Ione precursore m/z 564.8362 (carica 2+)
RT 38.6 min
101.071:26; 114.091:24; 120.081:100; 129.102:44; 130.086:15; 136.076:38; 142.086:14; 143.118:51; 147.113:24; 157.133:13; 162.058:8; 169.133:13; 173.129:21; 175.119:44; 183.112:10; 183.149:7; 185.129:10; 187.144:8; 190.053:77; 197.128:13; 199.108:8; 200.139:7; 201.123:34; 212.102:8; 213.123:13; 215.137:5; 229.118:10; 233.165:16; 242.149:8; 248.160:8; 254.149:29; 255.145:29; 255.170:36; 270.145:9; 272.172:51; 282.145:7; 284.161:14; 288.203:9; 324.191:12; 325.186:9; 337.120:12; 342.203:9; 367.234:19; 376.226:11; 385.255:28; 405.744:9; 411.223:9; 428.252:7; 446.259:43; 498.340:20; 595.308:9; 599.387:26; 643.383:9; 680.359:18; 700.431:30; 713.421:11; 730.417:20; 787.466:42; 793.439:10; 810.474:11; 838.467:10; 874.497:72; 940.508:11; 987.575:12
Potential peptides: {"(+42.01)-VLSSTTLLPR": 0.99}
PTMs: acetylation on the N-terminus; Chemical formula: C50H89N13O16; Calculated mass: 1127.6550 Da; Precursor error: +2.5 ppm; Matched intensity: 34%; Protein: Paralemmin-1 (PALM, O75781); Position in protein: 187-196; Species: Homo sapiens; Neutral mass: 1127.658 Da; Residues the ladder does not order: none
Identified fragments:
  114.091 a1
  142.086 b1
  175.119 y1
  255.145 y2-NH3
  255.170 b2
  272.172 y2
  324.191 b3-H2O
  342.203 b3
  385.255 y3
  411.223 b4-H2O
  498.340 y4
  599.387 y5
  700.431 y6
  787.466 y7
  874.497 y8
  987.575 y9

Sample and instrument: The material is from Homo sapiens. The protease here was trypsin. Precursor fragmentation: HCD.